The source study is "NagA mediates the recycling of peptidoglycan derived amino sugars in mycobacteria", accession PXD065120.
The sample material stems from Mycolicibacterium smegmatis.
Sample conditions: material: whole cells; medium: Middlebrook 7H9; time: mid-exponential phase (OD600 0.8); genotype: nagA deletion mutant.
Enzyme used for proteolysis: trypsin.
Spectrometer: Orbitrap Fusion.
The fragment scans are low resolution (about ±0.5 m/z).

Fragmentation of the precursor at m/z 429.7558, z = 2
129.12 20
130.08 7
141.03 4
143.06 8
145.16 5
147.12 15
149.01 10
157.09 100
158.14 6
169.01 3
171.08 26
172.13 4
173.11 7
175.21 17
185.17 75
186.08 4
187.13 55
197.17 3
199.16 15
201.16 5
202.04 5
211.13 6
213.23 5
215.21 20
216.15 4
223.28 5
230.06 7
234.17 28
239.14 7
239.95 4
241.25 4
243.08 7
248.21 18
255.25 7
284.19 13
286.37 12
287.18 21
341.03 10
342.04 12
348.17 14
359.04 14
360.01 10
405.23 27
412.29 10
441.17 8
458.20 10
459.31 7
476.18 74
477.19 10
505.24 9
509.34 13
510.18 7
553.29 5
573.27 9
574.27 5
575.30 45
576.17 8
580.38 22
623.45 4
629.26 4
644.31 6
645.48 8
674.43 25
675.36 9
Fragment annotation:
  147.12 y1
  234.17 y2
  348.17 y3
  405.23 y4
  476.18 y5
  575.30 y6
  674.43 y7
  185.17 b2
  284.19 b3
  129.12 y1-H2O
  458.20 y5-H2O
  157.09 a2
  477.19 y5 M+1
  576.17 y6 M+1
  675.36 y7 M+1
Leading candidate: ALVVAGNSK
Chance of being right: 99%
PTMs: none
Formula: C37H67N11O12
Theoretical neutral mass: 857.4971 Da
Cleavages seen: 7 of 8
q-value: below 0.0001
Protein match: Enoyl-CoA hydratase EchA3 (echA3, I7G5A7)
Location: 52-60
Taxon: Mycolicibacterium smegmatis
Precursor neutral mass: 857.497 Da